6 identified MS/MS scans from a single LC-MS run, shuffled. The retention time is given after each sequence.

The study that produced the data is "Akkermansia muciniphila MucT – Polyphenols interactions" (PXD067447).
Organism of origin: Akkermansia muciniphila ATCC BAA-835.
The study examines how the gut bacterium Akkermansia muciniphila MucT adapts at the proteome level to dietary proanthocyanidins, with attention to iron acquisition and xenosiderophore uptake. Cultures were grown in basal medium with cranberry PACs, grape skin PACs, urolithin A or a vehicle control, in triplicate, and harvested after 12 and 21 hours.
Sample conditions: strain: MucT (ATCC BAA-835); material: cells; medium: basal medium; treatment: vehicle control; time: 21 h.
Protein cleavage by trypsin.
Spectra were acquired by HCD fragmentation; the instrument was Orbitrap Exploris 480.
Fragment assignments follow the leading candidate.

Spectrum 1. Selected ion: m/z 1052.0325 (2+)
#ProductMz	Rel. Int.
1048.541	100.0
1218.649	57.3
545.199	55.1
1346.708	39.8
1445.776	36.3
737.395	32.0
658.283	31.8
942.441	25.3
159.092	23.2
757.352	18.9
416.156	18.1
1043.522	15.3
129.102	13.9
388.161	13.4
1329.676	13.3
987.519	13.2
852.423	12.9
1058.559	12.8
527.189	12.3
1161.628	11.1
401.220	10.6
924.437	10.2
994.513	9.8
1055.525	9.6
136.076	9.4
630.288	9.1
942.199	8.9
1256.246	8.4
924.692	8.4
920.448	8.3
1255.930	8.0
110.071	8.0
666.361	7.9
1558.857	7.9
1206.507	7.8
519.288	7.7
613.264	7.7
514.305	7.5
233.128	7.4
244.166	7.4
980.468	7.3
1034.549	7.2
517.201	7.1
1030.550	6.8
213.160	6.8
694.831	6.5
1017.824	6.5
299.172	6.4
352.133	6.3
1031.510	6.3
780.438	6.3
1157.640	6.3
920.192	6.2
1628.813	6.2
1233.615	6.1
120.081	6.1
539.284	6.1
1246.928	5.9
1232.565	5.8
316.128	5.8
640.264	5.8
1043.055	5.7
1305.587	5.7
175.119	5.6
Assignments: 120.081 [imm. F], 129.102 [y1-H2O], 159.092 [imm. W], 213.160 [internal IV], 299.172 [internal QGL], 316.128 [internal WE], 388.161 [a4], 416.156 [b4], 517.201 [a5], 519.288 [y4], 527.189 [b5-H2O], 545.199 [b5], 630.288 [a6], 658.283 [b6], 666.361 [y5], 737.395 [y6], 757.352 [b7], 852.423 [y7], 942.441 [b9], 994.513 [y18^2], 1031.510 [y9-NH3], 1043.522 [prec-NH3^2], 1048.541 [y9], 1055.525 [b10], 1161.628 [y10], 1218.649 [y11], 1233.615 [b12-H2O], 1329.676 [y12-NH3], 1346.708 [y12], 1445.776 [y13], 1558.857 [y14]
Ranking:
1. DGGWEIVQGLPVDAFSREK [high, 99%]
Elution time: 40.0 minutes

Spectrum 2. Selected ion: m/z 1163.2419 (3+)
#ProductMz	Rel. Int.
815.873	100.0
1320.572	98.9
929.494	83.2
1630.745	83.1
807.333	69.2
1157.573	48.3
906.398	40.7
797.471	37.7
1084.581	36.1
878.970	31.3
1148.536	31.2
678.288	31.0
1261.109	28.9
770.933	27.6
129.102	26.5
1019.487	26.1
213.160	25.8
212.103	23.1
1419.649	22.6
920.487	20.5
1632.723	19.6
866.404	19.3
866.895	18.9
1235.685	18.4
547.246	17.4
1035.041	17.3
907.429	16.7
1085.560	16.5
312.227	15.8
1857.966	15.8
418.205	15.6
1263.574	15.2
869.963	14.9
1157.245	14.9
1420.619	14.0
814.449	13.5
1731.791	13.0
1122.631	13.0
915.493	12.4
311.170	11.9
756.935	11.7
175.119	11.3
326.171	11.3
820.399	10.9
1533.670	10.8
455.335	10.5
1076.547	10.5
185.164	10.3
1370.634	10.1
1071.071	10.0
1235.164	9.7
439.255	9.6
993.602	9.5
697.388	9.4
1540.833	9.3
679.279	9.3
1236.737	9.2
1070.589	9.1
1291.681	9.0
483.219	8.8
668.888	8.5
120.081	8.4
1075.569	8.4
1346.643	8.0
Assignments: 120.081 [imm. F], 175.119 [y1], 185.164 [internal LV-CO], 212.103 [internal PN], 213.160 [internal LV], 311.170 [internal PNV], 326.171 [internal PVE], 418.205 [y3], 439.255 [b9-NH3^2], 455.335 [b4], 483.219 [internal PNVGD], 547.246 [y4], 668.888 [b13^2], 678.288 [y5], 697.388 [b14^2], 770.933 [b15^2], 797.471 [b8], 807.333 [y6], 814.449 [b16^2], 815.873 [y14^2], 866.404 [y15^2], 869.963 [b17-H2O^2], 878.970 [b17^2], 906.398 [y7], 920.487 [b18-H2O^2], 929.494 [b18^2], 993.602 [b10], 1019.487 [y8], 1035.041 [b20^2], 1075.569 [b21-H2O^2], 1084.581 [b21^2], 1122.631 [b11], 1148.536 [y9], 1157.245 [prec-H2O^3], 1157.573 [prec-NH3^3], 1263.574 [y10], 1291.681 [b25^2], 1320.572 [y11], 1419.649 [y12], 1533.670 [y13], 1540.833 [b15], 1630.745 [y14], 1731.791 [y15], 1857.966 [b18]
Ranking:
1. VKKVGPGMPVEITGFSETPNVGDELVEMENER [high, 99%]
Elution time: 37.1 minutes

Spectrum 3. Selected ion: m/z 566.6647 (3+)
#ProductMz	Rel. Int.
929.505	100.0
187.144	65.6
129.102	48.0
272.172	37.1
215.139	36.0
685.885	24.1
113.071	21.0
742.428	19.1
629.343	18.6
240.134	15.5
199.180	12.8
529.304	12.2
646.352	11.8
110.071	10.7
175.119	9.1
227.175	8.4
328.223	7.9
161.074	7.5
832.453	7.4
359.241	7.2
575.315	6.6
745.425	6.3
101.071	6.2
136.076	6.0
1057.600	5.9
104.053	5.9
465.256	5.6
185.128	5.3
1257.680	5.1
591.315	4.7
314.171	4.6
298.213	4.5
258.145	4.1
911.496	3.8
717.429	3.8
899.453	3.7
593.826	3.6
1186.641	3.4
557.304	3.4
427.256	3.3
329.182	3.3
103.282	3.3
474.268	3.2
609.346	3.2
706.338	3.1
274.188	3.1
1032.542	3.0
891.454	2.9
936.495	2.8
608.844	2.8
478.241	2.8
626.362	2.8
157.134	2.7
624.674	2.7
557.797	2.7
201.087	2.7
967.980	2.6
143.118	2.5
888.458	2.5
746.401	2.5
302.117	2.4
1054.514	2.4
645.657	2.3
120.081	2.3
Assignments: 157.134 [internal IA-CO], 175.119 [y1], 185.128 [internal IA], 187.144 [a2], 199.180 [internal LI-CO], 201.087 [internal AE], 215.139 [b2], 227.175 [internal LI], 240.134 [internal EK-H2O], 258.145 [internal EK], 298.213 [internal IIA], 314.171 [internal IAE], 328.223 [b3], 329.182 [internal AEK], 359.241 [y3], 427.256 [internal IIAE], 465.256 [y9^2], 474.268 [y4], 529.304 [y10^2], 557.304 [y5-H2O], 575.315 [y5], 593.826 [y11^2], 629.343 [y12^2], 646.352 [y6], 685.885 [y13^2], 742.428 [y14^2], 745.425 [y7], 832.453 [y8], 911.496 [y9-H2O], 929.505 [y9], 1057.600 [y10], 1186.641 [y11], 1257.680 [y12]
Ranking:
1. TLIIAEKPSVATDLAR [high, 99%]
Elution time: 26.4 minutes

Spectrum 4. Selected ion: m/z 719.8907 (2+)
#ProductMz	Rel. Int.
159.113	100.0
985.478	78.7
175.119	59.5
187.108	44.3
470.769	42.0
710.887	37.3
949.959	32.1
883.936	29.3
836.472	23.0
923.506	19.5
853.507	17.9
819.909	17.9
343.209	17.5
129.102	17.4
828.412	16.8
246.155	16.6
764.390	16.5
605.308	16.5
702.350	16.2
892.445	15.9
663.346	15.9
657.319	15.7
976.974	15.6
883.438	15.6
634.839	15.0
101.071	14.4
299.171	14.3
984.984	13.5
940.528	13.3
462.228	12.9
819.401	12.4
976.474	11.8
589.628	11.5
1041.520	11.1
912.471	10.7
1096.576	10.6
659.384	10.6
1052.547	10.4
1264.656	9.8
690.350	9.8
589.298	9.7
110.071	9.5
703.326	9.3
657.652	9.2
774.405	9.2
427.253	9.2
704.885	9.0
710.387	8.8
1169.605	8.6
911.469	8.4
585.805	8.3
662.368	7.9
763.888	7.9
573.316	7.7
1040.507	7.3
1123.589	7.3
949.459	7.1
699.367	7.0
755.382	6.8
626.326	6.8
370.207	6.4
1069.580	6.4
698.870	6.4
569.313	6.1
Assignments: 101.071 [imm. Q], 175.119 [y1], 246.155 [y2], 299.171 [b3], 343.209 [y3], 370.207 [b4], 427.253 [y8^2], 470.769 [y9^2], 569.313 [y5-NH3], 626.326 [y12-NH3^2], 634.839 [y12^2], 663.346 [y13^2], 710.887 [prec-H2O^2], 836.472 [y8-NH3], 853.507 [y8], 923.506 [y9-NH3], 940.528 [y9], 1052.547 [y10-NH3], 1069.580 [y10], 1096.576 [b11], 1123.589 [y11-NH3], 1264.656 [b13]
Ranking:
1. LGQAESPAVSRPAR [high, 99%]
Further peaks fit a co-eluting peptide: SVADQQEEVKEHDQKIDR/3 at m/z 718.69, with 187.108 [b2], 659.384 [y5], 774.405 [y6], 911.469 [y7], 1040.507 [y8]
Elution time: 10.2 minutes

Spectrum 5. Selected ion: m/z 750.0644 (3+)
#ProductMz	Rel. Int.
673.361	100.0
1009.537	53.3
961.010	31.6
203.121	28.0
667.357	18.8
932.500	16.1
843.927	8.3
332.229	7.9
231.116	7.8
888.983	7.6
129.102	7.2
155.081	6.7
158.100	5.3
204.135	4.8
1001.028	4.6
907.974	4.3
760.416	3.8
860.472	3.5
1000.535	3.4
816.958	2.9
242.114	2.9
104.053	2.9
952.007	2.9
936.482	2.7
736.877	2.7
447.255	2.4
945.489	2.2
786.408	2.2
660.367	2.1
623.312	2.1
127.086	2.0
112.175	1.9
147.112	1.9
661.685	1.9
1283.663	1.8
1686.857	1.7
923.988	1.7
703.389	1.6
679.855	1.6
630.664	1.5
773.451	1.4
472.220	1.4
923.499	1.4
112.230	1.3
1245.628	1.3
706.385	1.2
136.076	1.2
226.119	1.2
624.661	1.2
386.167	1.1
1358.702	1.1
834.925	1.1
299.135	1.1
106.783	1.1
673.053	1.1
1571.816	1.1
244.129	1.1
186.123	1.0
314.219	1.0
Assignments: 104.053 [imm. M], 127.086 [internal PG-CO], 129.102 [y1-H2O], 136.076 [imm. Y], 147.112 [y1], 155.081 [internal PG], 186.123 [y2-H2O], 203.121 [a2], 204.135 [y2], 231.116 [b2], 242.114 [internal PGS], 244.129 [internal DK], 299.135 [internal PGSG], 314.219 [y3-H2O], 332.229 [y3], 386.167 [internal PGSGS], 447.255 [y4], 472.220 [b5], 660.367 [y6], 673.361 [y19^3], 703.389 [y12^2], 706.385 [y20^3], 760.416 [y13^2], 773.451 [y7], 816.958 [y14^2], 860.472 [y15^2], 888.983 [y16^2], 923.499 [y17-H2O^2], 923.988 [y17-NH3^2], 932.500 [y17^2], 952.007 [y18-H2O^2], 961.010 [y18^2], 1000.535 [y19-H2O^2], 1001.028 [y19-NH3^2], 1009.537 [y19^2]
Ranking:
1. MVPGSGSINYLRAEINVDKGK [high, 99%]
Elution time: 28.5 minutes

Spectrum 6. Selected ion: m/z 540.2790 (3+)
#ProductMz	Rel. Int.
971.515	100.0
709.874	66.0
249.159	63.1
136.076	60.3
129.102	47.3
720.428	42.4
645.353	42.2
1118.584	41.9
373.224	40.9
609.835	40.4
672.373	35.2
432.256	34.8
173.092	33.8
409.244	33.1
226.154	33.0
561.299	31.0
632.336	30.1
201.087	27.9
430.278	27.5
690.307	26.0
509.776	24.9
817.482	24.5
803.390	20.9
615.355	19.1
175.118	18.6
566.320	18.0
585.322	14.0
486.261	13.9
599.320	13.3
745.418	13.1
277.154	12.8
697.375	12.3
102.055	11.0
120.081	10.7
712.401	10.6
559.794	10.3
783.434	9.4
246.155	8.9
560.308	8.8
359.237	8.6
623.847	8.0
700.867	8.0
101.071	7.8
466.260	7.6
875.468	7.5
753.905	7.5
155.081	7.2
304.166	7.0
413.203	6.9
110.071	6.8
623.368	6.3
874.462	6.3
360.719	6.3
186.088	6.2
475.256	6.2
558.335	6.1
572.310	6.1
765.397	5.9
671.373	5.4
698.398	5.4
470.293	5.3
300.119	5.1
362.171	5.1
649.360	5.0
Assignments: 102.055 [imm. E], 173.092 [a2], 175.118 [y1], 201.087 [b2], 246.155 [y2], 466.260 [y8^2], 509.776 [y9^2], 566.320 [y10^2], 599.320 [y5-NH3], 609.835 [y11^2], 645.353 [y12^2], 700.867 [y13-H2O^2], 709.874 [y13^2]
Ranking:
1. AEEASISALMDRVAR [high, 99%]
Further peaks fit a co-eluting peptide: IYPKFPELAEGLSR/3 at m/z 540.63, with 277.154 [b2], 432.256 [y4], 561.299 [y5], 632.336 [y6], 745.418 [y7], 874.462 [y8], 875.468 [b7], 971.515 [y9], 1118.584 [y10]
Elution time: 31.8 minutes